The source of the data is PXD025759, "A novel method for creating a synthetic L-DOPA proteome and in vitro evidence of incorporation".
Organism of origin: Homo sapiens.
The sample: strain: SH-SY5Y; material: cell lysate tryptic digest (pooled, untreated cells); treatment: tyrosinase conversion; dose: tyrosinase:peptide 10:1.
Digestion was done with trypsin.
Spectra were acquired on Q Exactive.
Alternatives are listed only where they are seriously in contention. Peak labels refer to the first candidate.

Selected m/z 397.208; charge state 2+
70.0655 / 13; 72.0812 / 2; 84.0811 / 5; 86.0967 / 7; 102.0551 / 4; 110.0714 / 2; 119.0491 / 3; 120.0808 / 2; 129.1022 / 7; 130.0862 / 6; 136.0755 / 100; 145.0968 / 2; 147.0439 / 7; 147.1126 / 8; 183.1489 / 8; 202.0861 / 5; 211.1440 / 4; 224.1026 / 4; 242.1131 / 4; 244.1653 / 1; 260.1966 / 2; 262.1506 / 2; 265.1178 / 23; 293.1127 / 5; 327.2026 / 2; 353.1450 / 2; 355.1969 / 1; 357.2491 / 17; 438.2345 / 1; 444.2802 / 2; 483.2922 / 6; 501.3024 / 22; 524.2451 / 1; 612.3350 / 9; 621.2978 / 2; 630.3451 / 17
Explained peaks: y1 at 147.1126; y2 at 260.1966; y3 at 357.2491; y4 at 444.2802; y5 at 501.3024; b2 at 293.1127; y1-H2O at 129.1022; y1-NH3 at 130.0862; y5-H2O at 483.2922; a1 at 102.0551; a2 at 265.1178; internal PL-CO at 183.1489; internal PL at 211.1440; internal GSP-H2O at 224.1026; internal GSP at 242.1131; internal GSPL at 355.1969; Imm-P at 70.0655; Imm-K-NH3 at 84.0811; Imm-L/I at 86.0967; Imm-Y at 136.0755
Match: EYGSPLK, fair, 65% or YEGSPLK, speculative, 35%
Two adjacent residues could be the other way round.
Measured neutral mass: 792.401 Da